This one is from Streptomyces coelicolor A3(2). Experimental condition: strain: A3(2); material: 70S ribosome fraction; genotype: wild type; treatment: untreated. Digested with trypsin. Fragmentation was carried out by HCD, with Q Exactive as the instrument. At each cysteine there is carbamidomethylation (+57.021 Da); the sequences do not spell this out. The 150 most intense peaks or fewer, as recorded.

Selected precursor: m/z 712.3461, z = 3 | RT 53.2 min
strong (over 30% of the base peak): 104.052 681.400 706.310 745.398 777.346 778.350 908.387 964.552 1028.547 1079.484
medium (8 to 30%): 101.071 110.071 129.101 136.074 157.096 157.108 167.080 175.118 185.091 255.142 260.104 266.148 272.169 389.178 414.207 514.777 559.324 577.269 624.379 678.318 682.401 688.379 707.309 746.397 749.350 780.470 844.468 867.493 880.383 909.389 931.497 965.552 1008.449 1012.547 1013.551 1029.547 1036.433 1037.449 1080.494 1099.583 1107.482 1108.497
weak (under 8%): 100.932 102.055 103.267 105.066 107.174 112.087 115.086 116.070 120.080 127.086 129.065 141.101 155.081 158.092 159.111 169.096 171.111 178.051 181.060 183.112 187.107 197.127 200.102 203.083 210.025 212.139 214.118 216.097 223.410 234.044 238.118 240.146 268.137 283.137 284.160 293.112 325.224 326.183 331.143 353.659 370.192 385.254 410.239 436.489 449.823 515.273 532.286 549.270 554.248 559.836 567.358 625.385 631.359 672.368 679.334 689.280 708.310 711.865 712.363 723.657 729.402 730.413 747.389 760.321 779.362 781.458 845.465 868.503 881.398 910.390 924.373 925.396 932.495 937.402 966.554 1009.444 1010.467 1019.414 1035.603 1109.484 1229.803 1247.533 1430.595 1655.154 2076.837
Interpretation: RQEYEAMQAPSVGGVM(ox)LPR
Conf.: 99%
Mods: oxidation on M16
Monoisotopic mass: 2134.0299 Da
Precursor error: -6.3 ppm
Share of listed intensity explained: 80%
Backbone bonds with an ion: 16 of 18
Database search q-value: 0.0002
From protein: Translation initiation factor IF-2 (infB, Q8CJQ8)
Position in protein: 415-433
Residues whose order the peaks leave open: R1-E3
Fragment assignments:
mz,ion
101.071,immonium Q
102.055,immonium E
104.052,immonium M
112.087,immonium R-17
129.101,int VG-28
136.074,immonium Y
141.101,int AP-28
157.096,int VG
157.108,y1-18
158.092,y1-17
159.111,int SV-28
167.080,int PS-18
169.096,int AP
175.118,y1
185.091,int PS
187.107,int SV
200.102,int QA
203.083,int AM
214.118,int VGG
255.142,y2-17
260.104,int MQ
266.148,int PSV-18
268.137,b2-17
272.169,y2
284.160,int PSV
293.112,int EY
331.143,int AMQ
353.659,b5(2+)
385.254,y3
389.178,b6(2+)
414.207,b3
514.777,y10(2+)
532.286,y4
549.270,a4
554.248,b9(2+)
567.358,y5-64
577.269,b4
624.379,y6-64
625.385,y6-64 M+1
631.359,y5
678.318,a5
681.400,y7-64
682.401,y7-64 M+1
688.379,y6
689.280,b5-17
706.310,b5
707.309,b5 M+1
708.310,b5 M+2
745.398,y7
746.397,y7 M+1
749.350,a6
760.321,b6-17
777.346,b6
778.350,b6 M+1
780.470,y8-64
844.468,y8
845.465,y8 M+1
867.493,y9-64
868.503,y9-64 M+1
908.387,b7
909.389,b7 M+1
910.390,b7 M+2
931.497,y9
932.495,y9 M+1
964.552,y10-64
965.552,y10-64 M+1
966.554,y10-64 M+2
1019.414,b8-17
1028.547,y10
1029.547,y10 M+1
1079.484,a9
1080.494,a9 M+1
1099.583,y11
1107.482,b9